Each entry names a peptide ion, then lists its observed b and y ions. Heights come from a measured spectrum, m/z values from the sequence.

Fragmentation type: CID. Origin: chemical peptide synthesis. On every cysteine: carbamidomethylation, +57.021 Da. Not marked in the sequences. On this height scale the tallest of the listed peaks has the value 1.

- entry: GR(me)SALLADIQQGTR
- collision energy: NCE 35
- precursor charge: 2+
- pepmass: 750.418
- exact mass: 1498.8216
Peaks
• 315.178: 0.010 (b3)
• 333.188: 0.020 (y3)
• 444.730: 0.020 (y8 2+)
• 461.247: 0.030 (y4)
• 499.299: 0.020 (b5)
• 520.298: 0.060 (b10 2+)
• 584.328: 0.010 (b11 2+)
• 589.305: 0.050 (y5)
• 593.333: 0.020 (y11 2+)
• 612.383: 0.030 (b6)
• 636.849: 0.020 (y12 2+)
• 683.420: 0.050 (b7)
• 702.389: 1.000 (y6)
• 721.907: 0.120 (y13 2+)
• 798.447: 0.930 (b8)
• 817.416: 0.120 (y7)
• 888.453: 0.180 (y8)
• 911.531: 0.060 (b9)
• 1001.537: 0.150 (y9)
• 1039.589: 0.080 (b10)
• 1114.621: 0.060 (y10)
• 1167.648: 0.040 (b11)
• 1185.659: 0.060 (y11)
• 1224.670: 0.010 (b12)
• 1272.691: 0.100 (y12)
• 1325.717: 0.040 (b13)
//

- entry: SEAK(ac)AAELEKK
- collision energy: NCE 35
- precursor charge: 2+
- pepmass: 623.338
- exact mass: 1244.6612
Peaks
• 217.082: 0.140 (b2)
• 275.208: 0.210 (y2)
• 288.119: 0.070 (b3)
• 359.211: 0.010 (y6 2+)
• 404.250: 0.050 (y3)
• 421.716: 0.050 (b8 2+)
• 458.225: 0.130 (b4)
• 479.782: 0.160 (y8 2+)
• 515.301: 1.000 (y9 2+)
• 517.334: 0.190 (y4)
• 529.262: 0.070 (b5)
• 579.822: 0.030 (y10 2+)
• 600.299: 0.050 (b6)
• 646.377: 0.130 (y5)
• 717.414: 0.410 (y6)
• 729.341: 0.060 (b7)
• 788.451: 0.740 (y7)
• 842.425: 0.060 (b8)
• 958.557: 0.180 (y8)
• 971.468: 0.210 (b9)
• 1029.594: 0.230 (y9)
• 1099.563: 0.040 (b10)
//

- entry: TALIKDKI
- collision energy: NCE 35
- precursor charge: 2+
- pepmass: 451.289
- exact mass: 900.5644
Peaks
• 132.102: 0.106 (y1)
• 173.092: 0.787 (b2)
• 260.197: 0.298 (y2)
• 286.176: 0.383 (b3)
• 365.247: 1.000 (y6 2+)
• 375.224: 0.085 (y3)
• 385.742: 0.596 (b7 2+)
• 399.260: 0.106 (b4)
• 400.766: 0.170 (y7 2+)
• 503.319: 0.362 (y4)
• 616.403: 0.511 (y5)
• 642.382: 0.766 (b6)
• 729.487: 0.575 (y6)
• 770.477: 0.787 (b7)
• 800.524: 0.021 (y7)
//